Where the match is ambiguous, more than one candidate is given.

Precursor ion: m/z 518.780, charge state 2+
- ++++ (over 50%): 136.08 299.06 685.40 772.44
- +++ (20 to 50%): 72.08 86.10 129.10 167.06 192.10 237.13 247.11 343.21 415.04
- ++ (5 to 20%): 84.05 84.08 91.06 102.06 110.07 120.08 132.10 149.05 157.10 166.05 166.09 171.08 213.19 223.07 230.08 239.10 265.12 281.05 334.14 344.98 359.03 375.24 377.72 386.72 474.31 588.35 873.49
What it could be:
1. YTSPNVRSL (confidence 0.99)
Modifications: none | Calculated mass: 1035.5349 Da | Matched intensity: 56% | Source protein: Zinc finger protein 462 (ZNF462, Q96JM2) | Species: Homo sapiens | Order not fixed by the main ion series: R7-S8
Peaks accounted for:
ion	m/z
imm. V	72.08
imm. L/I	86.10
y1	132.10
imm. Y	136.08
a2	237.13
b2-H2O	247.11
b2	265.12
b3-H2O	334.14
y6^2+	343.21
y3	375.24
y7-H2O^2+	377.72
y7^2+	386.72
y4	474.31
y5	588.35
y6	685.40
y7	772.44
y8	873.49

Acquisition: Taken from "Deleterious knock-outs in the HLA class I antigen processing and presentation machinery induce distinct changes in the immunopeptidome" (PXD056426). The origin of the sample is Homo sapiens. Sample conditions: strain: HAP1; material: cultured cells; extract: HLA class I immunopeptides (W6/32 immunoprecipitation). These peptides were analyzed without prior protease digestion. The instrument was Q Exactive HF, and the fragmentation method was HCD.